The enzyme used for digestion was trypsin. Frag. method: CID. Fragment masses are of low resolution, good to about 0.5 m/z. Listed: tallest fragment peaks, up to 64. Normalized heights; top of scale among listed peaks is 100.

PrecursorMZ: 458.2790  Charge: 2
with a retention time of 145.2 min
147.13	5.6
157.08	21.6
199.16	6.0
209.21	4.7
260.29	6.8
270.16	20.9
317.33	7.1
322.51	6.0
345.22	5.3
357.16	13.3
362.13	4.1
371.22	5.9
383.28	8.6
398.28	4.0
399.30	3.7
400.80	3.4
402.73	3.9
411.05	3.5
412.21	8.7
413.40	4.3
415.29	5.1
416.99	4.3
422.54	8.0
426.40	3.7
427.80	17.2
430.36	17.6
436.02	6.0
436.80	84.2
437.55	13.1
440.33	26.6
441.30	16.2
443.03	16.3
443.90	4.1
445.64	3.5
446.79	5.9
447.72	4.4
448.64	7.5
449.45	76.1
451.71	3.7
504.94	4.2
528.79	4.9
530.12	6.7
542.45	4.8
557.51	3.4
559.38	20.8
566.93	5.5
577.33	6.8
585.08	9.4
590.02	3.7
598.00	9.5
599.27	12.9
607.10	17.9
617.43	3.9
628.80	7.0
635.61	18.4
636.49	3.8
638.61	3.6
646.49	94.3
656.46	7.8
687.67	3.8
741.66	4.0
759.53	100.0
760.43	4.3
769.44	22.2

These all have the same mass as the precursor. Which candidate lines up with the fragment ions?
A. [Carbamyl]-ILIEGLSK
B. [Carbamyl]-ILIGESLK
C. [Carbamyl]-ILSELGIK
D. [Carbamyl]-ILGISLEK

C ([Carbamyl]-ILSELGIK).

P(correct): 0.90
Peak labels: 147.13 y1+, 157.08 b1+, 260.29 y2+, 270.16 b2+, 317.33 y3+, 357.16 b3+, 430.36 y4+, 449.45 parent-H2O++, 559.38 y5+, 599.27 b5+, 646.49 y6+, 656.46 b6+, 759.53 y7+, 760.43 y7+ iso1, 769.44 b7+